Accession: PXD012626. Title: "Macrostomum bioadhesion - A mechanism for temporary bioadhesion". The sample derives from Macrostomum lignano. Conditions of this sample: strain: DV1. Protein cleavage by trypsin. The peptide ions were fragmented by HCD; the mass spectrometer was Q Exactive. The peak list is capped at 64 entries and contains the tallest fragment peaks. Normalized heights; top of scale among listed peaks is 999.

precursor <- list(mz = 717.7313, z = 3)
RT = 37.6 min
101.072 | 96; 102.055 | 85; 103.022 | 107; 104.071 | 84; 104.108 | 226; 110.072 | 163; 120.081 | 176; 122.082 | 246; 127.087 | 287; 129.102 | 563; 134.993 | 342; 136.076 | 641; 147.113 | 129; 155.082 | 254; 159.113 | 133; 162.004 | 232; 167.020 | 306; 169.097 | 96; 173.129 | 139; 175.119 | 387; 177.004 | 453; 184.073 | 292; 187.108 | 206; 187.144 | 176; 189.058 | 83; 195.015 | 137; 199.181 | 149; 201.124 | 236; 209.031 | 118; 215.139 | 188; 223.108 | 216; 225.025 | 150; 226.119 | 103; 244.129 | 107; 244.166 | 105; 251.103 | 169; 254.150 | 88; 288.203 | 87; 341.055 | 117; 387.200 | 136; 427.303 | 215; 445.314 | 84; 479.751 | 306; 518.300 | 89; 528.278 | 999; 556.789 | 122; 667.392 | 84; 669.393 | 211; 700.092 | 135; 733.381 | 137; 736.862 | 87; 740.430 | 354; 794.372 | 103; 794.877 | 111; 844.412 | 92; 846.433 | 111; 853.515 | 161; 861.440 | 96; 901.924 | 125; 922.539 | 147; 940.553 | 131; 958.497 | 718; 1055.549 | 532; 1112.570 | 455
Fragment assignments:
175.119 y1
288.203 y2
733.381 y6
861.440 y7
958.497 y8
479.751 y8++
1055.549 y9
528.278 y9++
1112.570 y10
556.789 y10++
669.393 b7
740.430 b8
853.515 b9
940.553 b10
844.412 y7-NH3
922.539 b10-H2O
226.119 int(SVG-H2O)
244.129 int(SVG)
254.150 int(VGP)
101.072 immonium Q
102.055 immonium E
Best hit: KLAGEAVAISVGPPQSQETLR, high
Molecular formula: C93H159N27O31
Calculated monoisotopic mass: 2150.1695 Da
Matched intensity: 40%
Backbone bonds with an ion: 11 of 20
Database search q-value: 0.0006
Precursor neutral mass: 2150.172 Da
Order not fixed by the main ion series: K1-V7, S16-T19